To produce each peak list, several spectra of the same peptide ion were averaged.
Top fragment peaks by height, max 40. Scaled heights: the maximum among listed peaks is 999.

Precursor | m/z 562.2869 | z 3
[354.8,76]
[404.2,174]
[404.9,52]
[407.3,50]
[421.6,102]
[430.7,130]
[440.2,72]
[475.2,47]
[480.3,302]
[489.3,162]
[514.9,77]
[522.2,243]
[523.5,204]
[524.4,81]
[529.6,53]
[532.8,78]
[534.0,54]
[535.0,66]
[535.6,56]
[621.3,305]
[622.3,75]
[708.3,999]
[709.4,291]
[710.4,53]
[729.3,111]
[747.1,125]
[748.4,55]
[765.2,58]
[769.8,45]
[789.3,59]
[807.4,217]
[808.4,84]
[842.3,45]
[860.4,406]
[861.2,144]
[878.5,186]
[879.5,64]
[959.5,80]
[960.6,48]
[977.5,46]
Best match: ESGKDFTLVSVDLM[Oxidation]K [secure]
Calculated monoisotopic mass: 1683.8389 Da; Explained intensity: 73%; Cleavages seen: 6 of 14; Residues whose order the peaks leave open: E1-T7, L13-K15
Labelled peaks: 708.3 [y6] | 860.4 [b8-H2O] | 621.3 [y5] | 480.3 [b9-H2O++] | 709.4 [y6 isotope] | 522.2 [y4] | 807.4 [y7] | 878.5 [b8] | 404.2 [y7++] | 489.3 [b9++] | 430.7 [b8-H2O++] | 808.4 [y7 isotope] | 959.5 [b9-H2O] | 532.8 [b10++] | 354.8 [y6++] | 622.3 [y5 isotope] | 879.5 [b8 isotope] | 765.2 [b7] | 407.3 [y3] | 960.6 [b9-H2O isotope] | 977.5 [b9]

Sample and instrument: Sample from Escherichia coli. The data were collected using CID fragmentation. Fragments were measured at unit resolution, so match them within 0.5 m/z.